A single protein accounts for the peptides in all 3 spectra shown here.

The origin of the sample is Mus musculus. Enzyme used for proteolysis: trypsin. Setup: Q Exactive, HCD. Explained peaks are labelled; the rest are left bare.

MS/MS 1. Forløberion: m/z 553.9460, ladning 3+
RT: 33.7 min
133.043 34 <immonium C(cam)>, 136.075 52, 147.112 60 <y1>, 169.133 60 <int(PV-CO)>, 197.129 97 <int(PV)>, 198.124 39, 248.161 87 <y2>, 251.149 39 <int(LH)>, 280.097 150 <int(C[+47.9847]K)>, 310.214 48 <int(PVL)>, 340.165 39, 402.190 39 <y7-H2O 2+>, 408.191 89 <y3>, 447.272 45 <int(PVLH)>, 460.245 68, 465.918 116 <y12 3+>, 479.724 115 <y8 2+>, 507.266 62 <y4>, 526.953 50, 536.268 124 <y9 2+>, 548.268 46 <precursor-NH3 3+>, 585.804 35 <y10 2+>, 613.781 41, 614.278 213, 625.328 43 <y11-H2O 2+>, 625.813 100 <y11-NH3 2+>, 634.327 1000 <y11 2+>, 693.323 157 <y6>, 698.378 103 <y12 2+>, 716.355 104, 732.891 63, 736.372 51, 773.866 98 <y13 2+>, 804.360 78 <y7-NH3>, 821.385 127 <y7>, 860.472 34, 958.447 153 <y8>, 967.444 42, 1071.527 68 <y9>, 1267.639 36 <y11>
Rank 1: IC[+47.9847]KPVLHQGEVC[+57.0215]TK 90%

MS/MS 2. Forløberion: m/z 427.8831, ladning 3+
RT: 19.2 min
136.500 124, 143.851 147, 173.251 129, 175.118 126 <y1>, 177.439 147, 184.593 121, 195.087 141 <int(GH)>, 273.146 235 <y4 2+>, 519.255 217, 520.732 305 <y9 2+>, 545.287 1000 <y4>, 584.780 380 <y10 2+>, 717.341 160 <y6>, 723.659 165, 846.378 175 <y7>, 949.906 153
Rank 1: IKGHEGDPC[+57.0215]LR 99%

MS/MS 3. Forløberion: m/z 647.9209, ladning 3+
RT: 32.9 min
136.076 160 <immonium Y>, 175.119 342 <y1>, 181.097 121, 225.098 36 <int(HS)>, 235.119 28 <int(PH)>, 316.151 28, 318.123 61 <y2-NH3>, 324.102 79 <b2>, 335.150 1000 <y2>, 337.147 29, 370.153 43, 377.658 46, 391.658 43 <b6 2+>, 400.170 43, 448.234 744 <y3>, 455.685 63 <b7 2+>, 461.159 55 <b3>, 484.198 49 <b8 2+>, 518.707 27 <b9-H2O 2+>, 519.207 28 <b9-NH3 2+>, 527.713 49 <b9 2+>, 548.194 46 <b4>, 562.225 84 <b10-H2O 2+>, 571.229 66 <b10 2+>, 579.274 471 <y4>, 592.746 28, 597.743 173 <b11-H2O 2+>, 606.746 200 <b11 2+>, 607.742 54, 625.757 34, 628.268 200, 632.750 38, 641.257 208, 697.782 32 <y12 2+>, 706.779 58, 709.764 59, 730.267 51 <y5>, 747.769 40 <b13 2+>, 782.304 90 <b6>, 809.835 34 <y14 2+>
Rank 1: YC[+57.0215]HSPHQGSSAC[+47.9847]MLC[+57.0215]R 90%

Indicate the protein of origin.
Dickkopf-related protein 2 (Dkk2, Q9QYZ8).

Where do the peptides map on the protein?
YCHSPHQGSSACMLCR (89-104), IKGHEGDPCLR (175-185), ICKPVLHQGEVCTK (203-216).

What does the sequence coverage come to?
Sequence coverage: 41/259 residues, 16%.